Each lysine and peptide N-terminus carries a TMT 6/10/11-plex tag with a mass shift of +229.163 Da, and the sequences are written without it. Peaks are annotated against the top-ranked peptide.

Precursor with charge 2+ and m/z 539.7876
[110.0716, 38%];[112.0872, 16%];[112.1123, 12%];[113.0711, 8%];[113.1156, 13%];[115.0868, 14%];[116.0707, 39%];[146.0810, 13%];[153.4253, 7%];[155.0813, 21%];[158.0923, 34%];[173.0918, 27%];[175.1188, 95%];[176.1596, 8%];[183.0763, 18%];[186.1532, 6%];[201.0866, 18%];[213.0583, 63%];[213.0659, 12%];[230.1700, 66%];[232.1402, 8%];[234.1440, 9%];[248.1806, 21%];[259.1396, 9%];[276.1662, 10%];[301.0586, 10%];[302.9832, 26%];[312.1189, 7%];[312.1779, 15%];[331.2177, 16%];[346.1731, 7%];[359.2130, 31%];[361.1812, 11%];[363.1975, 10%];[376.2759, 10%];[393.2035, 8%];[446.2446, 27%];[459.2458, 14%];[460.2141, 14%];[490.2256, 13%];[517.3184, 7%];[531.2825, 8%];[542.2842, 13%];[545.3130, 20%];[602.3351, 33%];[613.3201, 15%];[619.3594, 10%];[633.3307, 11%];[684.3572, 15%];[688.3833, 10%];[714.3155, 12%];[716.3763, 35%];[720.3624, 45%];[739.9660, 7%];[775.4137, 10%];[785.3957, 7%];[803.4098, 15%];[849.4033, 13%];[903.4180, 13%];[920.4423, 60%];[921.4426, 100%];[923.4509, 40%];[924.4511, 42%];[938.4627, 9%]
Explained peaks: y1 = 175.1188; y2 = 276.1662; y3 = 363.1975; y6 = 633.3307; y7 = 720.3624; b1 = 359.2130; b2 = 446.2446; b3 = 545.3130; b4 = 602.3351; b5 = 716.3763; b6 = 803.4098; y1-NH3 = 158.0923; y2-NH3 = 259.1396; y3-NH3 = 346.1731; y4-NH3 = 460.2141; b6-H2O = 785.3957; a1 = 331.2177; a3 = 517.3184; a5 = 688.3833; a6 = 775.4137; immonium R-NH3 = 112.0872; whole tag = 230.1700
Best hit: ESVGNSTR (almost certain, 99%)
Mods: only the fixed ones
Monoisotopic mass: 1077.5617 Da
Intensity explained: 39%
Bond coverage: 7 of 7
Neutral mass: 1077.561 Da

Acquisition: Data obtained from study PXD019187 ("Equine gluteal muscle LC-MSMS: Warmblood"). The origin of the sample is Equus caballus. Sample details: strain: Warmblood; material: gluteus medius muscle; mixed groups: myofibrillar myopathy and control horses in one TMT10 set; extract: RIPA buffer protein extract, tryptic peptides. Proteins were proteolysed with trypsin. Data acquired on Q Exactive HF.